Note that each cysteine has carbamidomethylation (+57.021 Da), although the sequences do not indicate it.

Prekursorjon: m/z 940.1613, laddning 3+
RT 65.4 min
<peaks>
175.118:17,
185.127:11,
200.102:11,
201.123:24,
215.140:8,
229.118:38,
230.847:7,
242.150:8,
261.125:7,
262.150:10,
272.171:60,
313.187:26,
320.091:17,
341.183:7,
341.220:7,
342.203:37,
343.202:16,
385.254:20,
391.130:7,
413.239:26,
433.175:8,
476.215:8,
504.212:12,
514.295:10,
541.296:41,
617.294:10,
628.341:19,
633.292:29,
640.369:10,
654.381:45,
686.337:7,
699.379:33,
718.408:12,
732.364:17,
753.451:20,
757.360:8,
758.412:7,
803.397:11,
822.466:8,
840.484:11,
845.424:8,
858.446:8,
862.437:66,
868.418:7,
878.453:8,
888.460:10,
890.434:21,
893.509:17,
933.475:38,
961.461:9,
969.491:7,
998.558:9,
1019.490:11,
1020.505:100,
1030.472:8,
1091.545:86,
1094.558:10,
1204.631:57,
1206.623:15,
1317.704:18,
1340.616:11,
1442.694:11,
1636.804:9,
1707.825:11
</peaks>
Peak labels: 175.118 -> y1 +R | 272.171 -> y2 +P | 385.254 -> y3 +L | 514.295 -> y4 +E | 628.341 -> y5 +N | 699.379 -> y6 +A | 862.437 -> y7 +Y | 933.475 -> y8 +A | 1020.505 -> y9 +S | 1091.545 -> y10 +A | 1204.631 -> y11 +L | 1317.704 -> y12 +I | 1636.804 -> y15 +GDM(+15.99) | 1707.825 -> y16 +A | 229.118 -> b2 +DI | 342.203 -> b3 +I | 413.239 -> b4 +A | 541.296 -> b5 +Q | 654.381 -> b6 +I | 753.451 -> b7 +V | 840.484 -> b8 +S | 998.558 -> b10 +AS | 341.183 -> y6-H2O++ | 845.424 -> y7-NH3 | 822.466 -> b8-H2O | 893.509 -> b9-H2O | 201.123 -> a2 | 185.127 -> internal IA | 200.102 -> internal AQ | 242.150 -> internal QI | 261.125 -> internal M(+15.99)I | 313.187 -> internal IAQ | 320.091 -> internal GDM(+15.99) | 341.220 -> internal QIV | 391.130 -> internal AGDM(+15.99) | 433.175 -> internal GDM(+15.99)I
Possible identities:
* DIIAQIVSASIAGDM(+15.99)ILASAYANELPR - 0.99
Monoisotopic mass: 2817.4582 Da
Backbone bonds with an ion: 22 of 26
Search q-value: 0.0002
Precursor neutral mass: 2817.462 Da
Order taken from the database: D1-I2, A9-S10, G13-M15

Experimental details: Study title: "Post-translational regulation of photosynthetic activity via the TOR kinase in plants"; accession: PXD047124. The origin of the sample is Nicotiana benthamiana. Agroinfiltrated leaves; biotin-labelled proteins enriched on streptavidin beads, or GFP-fusions immunoprecipitated with anti-GFP nanobody beads; on-bead or S-trap trypsin digestion; C18 nanoLC, Q Exactive Plus positive mode, top-10 DDA. Recorded for this sample: material: leaf; treatment: biotin labelling; time: 30 min; extract: streptavidin enrichment of biotinylated proteins. Proteolysis: trypsin. These are HCD spectra.